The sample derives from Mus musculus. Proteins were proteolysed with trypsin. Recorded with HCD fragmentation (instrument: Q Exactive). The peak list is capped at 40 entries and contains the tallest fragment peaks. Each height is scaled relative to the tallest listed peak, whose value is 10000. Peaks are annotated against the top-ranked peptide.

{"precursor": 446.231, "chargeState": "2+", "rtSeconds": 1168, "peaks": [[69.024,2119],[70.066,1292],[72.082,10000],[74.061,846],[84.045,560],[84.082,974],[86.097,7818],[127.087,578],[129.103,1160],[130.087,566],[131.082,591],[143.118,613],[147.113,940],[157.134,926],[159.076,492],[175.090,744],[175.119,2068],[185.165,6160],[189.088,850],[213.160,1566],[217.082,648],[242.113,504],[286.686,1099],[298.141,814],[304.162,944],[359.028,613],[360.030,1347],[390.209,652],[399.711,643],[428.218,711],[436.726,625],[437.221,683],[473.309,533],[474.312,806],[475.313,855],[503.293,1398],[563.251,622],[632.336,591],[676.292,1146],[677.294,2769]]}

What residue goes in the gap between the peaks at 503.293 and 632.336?
The interval measures 129.043 and matches glutamate (E), residue mass 129.043.

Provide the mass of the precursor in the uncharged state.
Neutral mass: 890.447 Da; formula: (m/z − 1.00728) × 2.

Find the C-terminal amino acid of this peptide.
That is arginine (R).

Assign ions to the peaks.
175.119 y1 | 390.209 y3 | 503.293 y4 | 632.336 y5 | 159.076 b2 | 242.113 b3-H2O | 131.082 a2 | 437.221 parent-H2O^2 | 74.061 Imm-T | 84.045 Imm-E-H2O | 86.097 Imm-L/I

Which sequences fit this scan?
1. GTTELNTR - near certain, 99%